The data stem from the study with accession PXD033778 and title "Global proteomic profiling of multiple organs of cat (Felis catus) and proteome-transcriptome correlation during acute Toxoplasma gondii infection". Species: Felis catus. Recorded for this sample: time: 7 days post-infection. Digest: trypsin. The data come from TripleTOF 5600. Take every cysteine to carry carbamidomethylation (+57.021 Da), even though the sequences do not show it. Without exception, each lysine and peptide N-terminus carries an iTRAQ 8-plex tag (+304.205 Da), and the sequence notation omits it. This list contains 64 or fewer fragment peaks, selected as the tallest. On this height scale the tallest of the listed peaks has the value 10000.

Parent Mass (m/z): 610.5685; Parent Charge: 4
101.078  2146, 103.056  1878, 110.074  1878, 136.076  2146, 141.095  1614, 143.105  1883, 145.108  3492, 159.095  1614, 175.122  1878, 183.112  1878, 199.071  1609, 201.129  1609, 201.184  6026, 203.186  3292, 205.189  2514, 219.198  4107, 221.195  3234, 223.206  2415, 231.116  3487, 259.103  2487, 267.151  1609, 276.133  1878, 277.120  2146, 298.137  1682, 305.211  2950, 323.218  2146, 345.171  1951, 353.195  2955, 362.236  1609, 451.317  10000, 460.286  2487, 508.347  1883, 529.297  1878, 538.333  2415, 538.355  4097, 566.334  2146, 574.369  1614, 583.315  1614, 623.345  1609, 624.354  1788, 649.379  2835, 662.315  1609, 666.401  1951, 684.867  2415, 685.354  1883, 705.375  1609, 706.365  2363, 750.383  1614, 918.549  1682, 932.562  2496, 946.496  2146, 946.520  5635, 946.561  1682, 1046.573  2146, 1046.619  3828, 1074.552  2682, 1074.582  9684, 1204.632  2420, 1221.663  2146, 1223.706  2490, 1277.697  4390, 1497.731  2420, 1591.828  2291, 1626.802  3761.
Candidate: REDIQQFFEEFQSK
Probability: 0.99
Competing matches: none close
Formula: C96[13C]14H167N27[15N]2O33 | Calculated mass: 2438.2691 Da | Mass error: -9.9 ppm | Share of listed intensity explained: 31% | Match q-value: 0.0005 | Source protein: UBR-type domain-containing protein (UBR7, A0ABI7YRC0) | Protein positions: 399-412 | Taxon: Felis catus | Observed mass: 2438.245 Da
Peaks accounted for: 451.32 y1; 1074.58 b6; 946.52 b5; 538.36 y2; 1626.80 b10; 353.20 b3²⁺; 305.21 cleaved tag; 649.38 y3-NH3; 1204.63 b7-NH3; 684.87 b8²⁺; 1221.66 b7; 666.40 y3; 705.38 b3